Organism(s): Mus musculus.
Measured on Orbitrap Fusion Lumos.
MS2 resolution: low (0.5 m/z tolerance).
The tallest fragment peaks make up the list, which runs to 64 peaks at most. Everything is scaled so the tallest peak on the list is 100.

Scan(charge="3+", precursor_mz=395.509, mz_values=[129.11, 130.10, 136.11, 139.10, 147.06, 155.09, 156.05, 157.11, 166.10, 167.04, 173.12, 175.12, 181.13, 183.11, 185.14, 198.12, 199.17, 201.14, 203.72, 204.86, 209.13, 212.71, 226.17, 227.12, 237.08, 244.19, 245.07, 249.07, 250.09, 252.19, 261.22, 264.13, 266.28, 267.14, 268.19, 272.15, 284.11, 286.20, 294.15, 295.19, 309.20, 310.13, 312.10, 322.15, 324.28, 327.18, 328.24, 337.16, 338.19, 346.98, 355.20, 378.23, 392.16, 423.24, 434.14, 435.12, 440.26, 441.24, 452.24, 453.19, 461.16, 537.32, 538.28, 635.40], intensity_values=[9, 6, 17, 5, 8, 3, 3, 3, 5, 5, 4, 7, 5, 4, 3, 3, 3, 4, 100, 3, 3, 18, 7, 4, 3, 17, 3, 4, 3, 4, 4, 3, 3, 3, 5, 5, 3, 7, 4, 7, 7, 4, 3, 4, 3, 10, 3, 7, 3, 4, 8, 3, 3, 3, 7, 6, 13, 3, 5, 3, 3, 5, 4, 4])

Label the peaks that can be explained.
147.06  y1 +K
244.19  y2 +P
635.40  y5 +PLT[+79.9663]
286.20  b2 +ER
129.11  y1-H2O
327.18  y3-H3PO4
440.26  y4-H3PO4
355.20  b3-H3PO4
452.24  b4-H3PO4
441.24  y4-H3PO4 13C

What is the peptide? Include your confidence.
ERS[+79.9663]PPLT[+79.9663]PK, probability 99%

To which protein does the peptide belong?
Jouberin (Ahi1, Q8K3E5), residues 972 to 980.

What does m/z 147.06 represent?
m/z 147.06 is assigned as y1, that is, the last residue (K), charge 1+.